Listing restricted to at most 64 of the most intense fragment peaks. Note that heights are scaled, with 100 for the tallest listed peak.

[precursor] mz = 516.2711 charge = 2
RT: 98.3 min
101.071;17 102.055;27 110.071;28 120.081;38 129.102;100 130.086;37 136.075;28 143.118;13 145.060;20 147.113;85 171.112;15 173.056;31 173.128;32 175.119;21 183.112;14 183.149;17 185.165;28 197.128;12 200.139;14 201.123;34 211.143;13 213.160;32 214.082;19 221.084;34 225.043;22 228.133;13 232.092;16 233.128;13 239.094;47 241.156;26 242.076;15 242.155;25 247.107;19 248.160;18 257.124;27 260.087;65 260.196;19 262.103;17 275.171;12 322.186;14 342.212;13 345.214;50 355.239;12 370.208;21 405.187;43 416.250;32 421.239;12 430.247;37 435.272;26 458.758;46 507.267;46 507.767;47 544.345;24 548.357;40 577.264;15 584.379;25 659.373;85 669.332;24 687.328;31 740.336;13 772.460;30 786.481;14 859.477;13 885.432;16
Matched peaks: y1-H2O 129.10 | y6 659.37 | y1 147.11 | b3 260.09 | y3 345.21 | prec-H2O^2 13C 507.77 | y9^2 458.76 | prec-H2O^2 507.27 | y1-NH3 130.09 | y8^2 430.25 | int SI 201.12 | y4 416.25 | int SI-CO 173.13 | b2 173.06 | b7 687.33 | y7 772.46 | y5 544.35 | a2 145.06 | y2 248.16 | b9 885.43 | a3 232.09 | b3-H2O 242.08 | int SI-H2O 183.11 | int KA 200.14 | y8 859.48 | y8-H2O^2 421.24
Rank 1: DGSIDKAPTK
Conf.: secure
PTMs: none
Elemental formula: C43H74N12O17
Theoretical neutral mass: 1030.5295 Da
Share of listed intensity explained: 53%
Bond coverage: 9 of 9
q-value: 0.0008
Precursor neutral mass: 1030.528 Da

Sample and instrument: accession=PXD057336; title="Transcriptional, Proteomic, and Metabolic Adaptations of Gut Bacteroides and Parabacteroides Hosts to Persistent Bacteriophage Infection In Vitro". Proteolytic enzyme: trypsin. Mass spectrometer: Orbitrap Exploris 480. Fragmentation method: HCD.